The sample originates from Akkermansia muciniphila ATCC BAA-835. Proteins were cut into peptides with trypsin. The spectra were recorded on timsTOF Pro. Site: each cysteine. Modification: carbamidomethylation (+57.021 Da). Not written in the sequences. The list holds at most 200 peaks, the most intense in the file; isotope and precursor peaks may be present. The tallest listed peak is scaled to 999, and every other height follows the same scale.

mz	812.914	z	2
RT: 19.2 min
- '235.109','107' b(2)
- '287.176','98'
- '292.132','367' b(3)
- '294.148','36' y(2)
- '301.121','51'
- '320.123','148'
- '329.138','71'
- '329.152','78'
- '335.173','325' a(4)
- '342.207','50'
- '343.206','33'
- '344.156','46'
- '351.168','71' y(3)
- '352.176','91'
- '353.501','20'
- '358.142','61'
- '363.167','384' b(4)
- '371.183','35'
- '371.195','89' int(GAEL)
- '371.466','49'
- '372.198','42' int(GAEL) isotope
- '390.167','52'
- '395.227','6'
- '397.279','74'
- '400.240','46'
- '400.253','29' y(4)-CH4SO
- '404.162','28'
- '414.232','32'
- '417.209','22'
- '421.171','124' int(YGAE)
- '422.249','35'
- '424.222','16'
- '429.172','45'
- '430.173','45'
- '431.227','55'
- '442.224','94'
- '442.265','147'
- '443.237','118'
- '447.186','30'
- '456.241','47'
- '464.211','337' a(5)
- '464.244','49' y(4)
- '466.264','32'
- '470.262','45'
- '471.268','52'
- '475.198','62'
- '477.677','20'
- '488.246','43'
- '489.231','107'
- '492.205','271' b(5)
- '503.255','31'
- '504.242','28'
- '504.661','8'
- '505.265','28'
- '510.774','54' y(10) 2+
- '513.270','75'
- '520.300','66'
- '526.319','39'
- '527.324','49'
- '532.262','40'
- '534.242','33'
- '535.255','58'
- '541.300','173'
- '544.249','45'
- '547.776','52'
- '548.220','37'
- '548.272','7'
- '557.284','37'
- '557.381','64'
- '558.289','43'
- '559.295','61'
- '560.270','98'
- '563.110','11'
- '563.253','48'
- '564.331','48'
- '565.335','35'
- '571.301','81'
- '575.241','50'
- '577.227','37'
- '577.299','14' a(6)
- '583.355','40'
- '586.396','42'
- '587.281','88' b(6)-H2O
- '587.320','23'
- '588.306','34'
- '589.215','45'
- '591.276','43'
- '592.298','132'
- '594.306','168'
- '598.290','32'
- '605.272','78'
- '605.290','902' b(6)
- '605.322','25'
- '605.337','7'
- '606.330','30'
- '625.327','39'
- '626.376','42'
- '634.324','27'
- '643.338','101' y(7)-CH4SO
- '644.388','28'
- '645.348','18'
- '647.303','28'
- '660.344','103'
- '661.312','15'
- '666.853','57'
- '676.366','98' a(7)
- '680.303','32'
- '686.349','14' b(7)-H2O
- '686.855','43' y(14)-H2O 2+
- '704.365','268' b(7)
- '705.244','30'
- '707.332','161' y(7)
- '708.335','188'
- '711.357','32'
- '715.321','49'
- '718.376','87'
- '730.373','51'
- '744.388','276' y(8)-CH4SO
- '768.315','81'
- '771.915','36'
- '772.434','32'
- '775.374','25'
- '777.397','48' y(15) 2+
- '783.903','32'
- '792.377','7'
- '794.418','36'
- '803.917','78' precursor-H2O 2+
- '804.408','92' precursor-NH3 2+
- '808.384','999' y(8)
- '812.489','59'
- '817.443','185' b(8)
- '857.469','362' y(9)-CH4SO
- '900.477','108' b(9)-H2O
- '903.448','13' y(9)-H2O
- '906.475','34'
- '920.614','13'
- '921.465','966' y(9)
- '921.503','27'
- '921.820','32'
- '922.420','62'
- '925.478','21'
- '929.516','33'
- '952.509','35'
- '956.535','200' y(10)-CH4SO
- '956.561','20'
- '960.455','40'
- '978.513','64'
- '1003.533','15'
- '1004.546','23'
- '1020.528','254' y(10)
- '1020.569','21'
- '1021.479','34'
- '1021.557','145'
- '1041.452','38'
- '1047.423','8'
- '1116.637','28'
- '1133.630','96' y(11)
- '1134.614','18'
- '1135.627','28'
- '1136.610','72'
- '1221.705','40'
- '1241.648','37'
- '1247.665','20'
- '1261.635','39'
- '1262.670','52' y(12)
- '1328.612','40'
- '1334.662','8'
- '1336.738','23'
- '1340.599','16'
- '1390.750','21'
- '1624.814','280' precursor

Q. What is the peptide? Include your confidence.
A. AYGAELVLTDGALGM[+15.9949]K - firm, 99%

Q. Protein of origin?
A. Cysteine synthase (Amuc_2014, B2UP53), residues 110 to 125.

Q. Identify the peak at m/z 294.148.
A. At m/z 294.148: y(2), corresponding to the last 2 residues (MK), charge 1+.

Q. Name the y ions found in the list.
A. y2, y3, y4, y7, y8, y9, y10, y11, y12 and y15.

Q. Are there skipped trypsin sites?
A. None present.